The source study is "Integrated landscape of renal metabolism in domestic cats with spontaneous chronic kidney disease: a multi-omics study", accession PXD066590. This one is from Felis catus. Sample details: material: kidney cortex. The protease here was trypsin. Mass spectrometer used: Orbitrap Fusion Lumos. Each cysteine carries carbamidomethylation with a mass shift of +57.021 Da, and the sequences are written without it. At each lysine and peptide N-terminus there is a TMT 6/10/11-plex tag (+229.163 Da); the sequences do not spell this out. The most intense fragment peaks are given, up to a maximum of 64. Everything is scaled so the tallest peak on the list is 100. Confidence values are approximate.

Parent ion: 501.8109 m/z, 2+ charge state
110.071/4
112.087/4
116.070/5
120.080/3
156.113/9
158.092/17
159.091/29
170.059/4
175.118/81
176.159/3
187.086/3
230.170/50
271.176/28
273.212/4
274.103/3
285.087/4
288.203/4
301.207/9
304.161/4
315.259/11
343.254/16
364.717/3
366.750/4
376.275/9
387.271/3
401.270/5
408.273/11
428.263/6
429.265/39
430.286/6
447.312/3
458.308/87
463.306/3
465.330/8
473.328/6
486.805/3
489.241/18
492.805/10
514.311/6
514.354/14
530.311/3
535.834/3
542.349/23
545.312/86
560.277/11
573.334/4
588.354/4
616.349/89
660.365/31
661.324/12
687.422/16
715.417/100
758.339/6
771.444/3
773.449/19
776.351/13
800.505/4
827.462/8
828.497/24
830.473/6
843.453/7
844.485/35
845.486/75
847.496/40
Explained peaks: y1 = 175.118; y2 = 288.203; y3 = 387.271; y4 = 458.308; y5 = 573.334; y6 = 660.365; b1 = 343.254; b2 = 430.286; b3 = 545.312; b4 = 616.349; b5 = 715.417; b6 = 828.497; y1-17 = 158.092; y2-17 = 271.176; a1 = 315.259; a4 = 588.354; a5 = 687.422; a6 = 800.505; prec-18^2+ = 492.805; internal-SDA = 274.103; immonium R-17 = 112.087; tag ion = 230.170
Best hit: LSDAVLR
ID confidence: near certain
PTMs: only the fixed ones | Elemental formula: C41[13C]4H80N11[15N]O13 | Monoisotopic mass: 1001.6072 Da | Precursor error: +0.0 ppm | Order not shown by the fragments: none